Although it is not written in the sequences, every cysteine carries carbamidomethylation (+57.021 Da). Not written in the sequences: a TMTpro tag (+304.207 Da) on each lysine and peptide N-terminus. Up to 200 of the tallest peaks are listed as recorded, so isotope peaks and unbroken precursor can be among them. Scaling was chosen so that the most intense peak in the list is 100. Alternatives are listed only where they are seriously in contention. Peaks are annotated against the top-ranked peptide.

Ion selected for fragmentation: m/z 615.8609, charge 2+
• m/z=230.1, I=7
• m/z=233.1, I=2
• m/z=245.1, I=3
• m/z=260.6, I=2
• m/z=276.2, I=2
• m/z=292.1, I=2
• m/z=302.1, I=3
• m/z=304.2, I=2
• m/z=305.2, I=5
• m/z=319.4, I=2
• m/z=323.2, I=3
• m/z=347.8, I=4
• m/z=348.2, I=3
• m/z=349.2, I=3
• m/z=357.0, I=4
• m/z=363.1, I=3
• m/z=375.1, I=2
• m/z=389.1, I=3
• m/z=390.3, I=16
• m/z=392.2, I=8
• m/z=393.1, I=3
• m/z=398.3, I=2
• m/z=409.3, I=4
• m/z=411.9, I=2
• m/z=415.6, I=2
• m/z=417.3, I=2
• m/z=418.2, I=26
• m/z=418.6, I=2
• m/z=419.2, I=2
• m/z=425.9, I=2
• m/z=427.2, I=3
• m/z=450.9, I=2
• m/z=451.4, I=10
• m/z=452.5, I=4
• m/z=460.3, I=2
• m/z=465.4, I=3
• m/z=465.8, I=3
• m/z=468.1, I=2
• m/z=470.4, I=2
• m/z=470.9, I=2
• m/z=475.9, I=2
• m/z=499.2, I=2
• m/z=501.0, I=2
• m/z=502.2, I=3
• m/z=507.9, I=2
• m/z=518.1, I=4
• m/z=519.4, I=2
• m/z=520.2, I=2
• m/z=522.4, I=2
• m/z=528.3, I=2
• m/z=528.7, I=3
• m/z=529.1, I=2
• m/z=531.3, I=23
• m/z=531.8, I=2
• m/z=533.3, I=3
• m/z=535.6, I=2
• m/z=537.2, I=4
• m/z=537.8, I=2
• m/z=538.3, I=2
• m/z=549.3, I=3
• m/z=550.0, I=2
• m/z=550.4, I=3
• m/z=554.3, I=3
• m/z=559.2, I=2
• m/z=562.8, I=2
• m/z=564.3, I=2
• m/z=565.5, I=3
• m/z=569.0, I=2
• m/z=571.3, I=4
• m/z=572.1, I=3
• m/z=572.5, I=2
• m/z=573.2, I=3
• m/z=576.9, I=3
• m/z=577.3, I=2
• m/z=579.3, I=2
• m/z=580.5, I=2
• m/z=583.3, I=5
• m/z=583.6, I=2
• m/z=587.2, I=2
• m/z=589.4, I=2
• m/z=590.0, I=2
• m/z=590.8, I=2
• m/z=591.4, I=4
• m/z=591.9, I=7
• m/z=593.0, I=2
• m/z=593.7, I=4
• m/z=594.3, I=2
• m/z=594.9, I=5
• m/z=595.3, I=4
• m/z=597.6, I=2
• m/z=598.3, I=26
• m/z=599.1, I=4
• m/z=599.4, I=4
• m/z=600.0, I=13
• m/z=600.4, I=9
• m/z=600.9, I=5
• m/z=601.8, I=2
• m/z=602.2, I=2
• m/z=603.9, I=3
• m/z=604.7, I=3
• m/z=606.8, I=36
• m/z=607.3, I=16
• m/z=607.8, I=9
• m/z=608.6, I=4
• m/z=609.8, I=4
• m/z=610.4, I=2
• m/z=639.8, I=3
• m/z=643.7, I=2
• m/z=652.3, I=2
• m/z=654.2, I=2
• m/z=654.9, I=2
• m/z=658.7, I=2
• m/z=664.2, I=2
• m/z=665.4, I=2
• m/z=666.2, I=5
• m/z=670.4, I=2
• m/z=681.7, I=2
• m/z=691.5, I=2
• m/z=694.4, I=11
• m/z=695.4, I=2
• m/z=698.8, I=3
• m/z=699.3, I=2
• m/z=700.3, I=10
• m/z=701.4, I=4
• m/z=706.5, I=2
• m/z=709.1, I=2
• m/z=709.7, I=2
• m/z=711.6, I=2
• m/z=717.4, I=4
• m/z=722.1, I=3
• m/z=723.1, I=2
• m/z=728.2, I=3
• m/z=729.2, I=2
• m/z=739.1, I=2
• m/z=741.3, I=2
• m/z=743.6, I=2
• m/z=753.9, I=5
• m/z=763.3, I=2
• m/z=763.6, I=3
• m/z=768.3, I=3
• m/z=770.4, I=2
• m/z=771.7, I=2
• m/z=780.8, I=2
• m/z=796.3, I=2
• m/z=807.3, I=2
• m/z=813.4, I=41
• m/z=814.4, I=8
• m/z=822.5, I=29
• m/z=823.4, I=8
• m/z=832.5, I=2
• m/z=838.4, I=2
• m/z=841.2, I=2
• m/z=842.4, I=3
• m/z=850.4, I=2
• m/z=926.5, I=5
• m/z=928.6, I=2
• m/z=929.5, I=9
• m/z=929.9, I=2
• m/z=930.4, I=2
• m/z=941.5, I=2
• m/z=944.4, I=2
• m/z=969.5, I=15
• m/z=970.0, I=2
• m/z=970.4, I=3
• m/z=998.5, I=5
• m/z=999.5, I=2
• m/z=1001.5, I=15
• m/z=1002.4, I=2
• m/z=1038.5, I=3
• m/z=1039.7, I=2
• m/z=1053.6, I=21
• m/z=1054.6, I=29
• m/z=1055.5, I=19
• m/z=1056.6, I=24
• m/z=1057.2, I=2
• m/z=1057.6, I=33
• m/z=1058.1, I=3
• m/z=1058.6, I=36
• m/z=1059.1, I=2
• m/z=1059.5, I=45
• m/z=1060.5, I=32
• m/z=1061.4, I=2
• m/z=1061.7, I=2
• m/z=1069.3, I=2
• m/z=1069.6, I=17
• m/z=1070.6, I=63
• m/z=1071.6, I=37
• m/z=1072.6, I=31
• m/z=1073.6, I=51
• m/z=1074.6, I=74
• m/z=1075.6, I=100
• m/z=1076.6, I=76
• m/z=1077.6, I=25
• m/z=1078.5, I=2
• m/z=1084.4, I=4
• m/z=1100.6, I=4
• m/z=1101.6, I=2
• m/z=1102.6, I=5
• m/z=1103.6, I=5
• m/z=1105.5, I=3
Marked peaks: 409.3 = y3 +FSR, 537.2 = y4 +Q, 700.3 = y5 +Y, 813.4 = y6 +L, 418.2 = b1 +I, 531.3 = b2 +L, 694.4 = b3 +Y, 822.5 = b4 +Q, 969.5 = b5 +F, 1056.6 = b6 +S, 392.2 = y3-NH3, 390.3 = a1, 606.8 = precursor-H2O++, 695.4 = b3 iso1, 701.4 = y5 iso1, 814.4 = y6 iso1, 823.4 = b4 iso1
Proposed sequence: ILYQFSR
ID confidence: 98%
PTMs: only the fixed ones
Molecular formula: C52[13C]7H92N12[15N]2O14
Precursor mass error: -1.7 ppm
Share of listed intensity explained: 18%
Cleavages seen: 6 of 6
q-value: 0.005
Precursor neutral mass: 1229.707 Da

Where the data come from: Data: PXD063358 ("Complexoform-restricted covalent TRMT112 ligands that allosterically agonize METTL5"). Sample organism: Homo sapiens. The sample: strain: Ramos; material: cells; extract: streptavidin enrichment of probe-labelled proteins (protein-directed ABPP); method: TMT multiplex, MS3, Orbitrap; multiplexed conditions: DMSO or competitors FWG-1A, FWG-1B, FWG-2A, FWG-2B (50 µM, 3 h) followed by alkyne probes FWG-3A, FWG-3B, FWG-4A, FWG-4B (10 µM, 1 h); fraction: 01. Digestion was done with trypsin. For these spectra the fragmentation method was CID. The fragment scans are low resolution (about ±0.5 m/z).